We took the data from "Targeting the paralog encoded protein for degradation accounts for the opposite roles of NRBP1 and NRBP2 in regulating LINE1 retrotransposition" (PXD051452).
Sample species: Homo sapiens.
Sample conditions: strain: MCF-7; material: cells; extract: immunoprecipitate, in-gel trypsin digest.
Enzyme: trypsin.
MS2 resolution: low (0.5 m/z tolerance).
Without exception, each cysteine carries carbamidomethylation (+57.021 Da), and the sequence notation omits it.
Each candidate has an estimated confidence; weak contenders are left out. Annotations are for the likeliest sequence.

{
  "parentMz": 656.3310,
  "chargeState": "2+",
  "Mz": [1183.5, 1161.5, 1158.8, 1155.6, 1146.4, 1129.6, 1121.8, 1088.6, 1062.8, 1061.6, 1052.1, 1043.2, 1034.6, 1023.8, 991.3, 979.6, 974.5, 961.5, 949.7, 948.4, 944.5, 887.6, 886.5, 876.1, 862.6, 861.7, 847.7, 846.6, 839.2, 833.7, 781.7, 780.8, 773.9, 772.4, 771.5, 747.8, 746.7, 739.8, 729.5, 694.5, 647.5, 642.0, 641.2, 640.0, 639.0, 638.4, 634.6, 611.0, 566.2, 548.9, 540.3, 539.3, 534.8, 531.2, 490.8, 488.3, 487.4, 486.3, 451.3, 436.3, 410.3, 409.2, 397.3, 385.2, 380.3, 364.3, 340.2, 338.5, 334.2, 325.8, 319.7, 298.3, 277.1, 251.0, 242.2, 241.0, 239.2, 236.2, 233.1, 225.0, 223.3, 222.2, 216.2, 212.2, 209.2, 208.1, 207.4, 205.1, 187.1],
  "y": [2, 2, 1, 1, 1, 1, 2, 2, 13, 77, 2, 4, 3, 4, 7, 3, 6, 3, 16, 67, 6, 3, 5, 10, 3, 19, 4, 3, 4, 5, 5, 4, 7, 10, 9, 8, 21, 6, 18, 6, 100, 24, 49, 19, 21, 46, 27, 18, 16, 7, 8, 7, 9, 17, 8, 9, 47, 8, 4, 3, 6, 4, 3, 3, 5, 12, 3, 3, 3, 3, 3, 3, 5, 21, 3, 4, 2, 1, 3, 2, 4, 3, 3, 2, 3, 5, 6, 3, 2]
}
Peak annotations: 531.2 [y5], 948.4 [y9], 1061.6 [y10 +I], 251.0 [b2 +[+26.0157]-SH], 364.3 [b3 +I], 451.3 [b4 +S], 566.2 [b5 +D], 991.3 [b9], 216.2 [y2-H2O], 729.5 [y7-NH3], 233.1 [b2-H2O], 974.5 [b9-NH3], 487.4 [b9-H2O²⁺], 223.3 [a2], 647.5 [p-H2O²⁺]
Plausible peptides:
1) [+26.0157]-SHISDQSPLSSK (75%)
Neutral mass: 1310.647 Da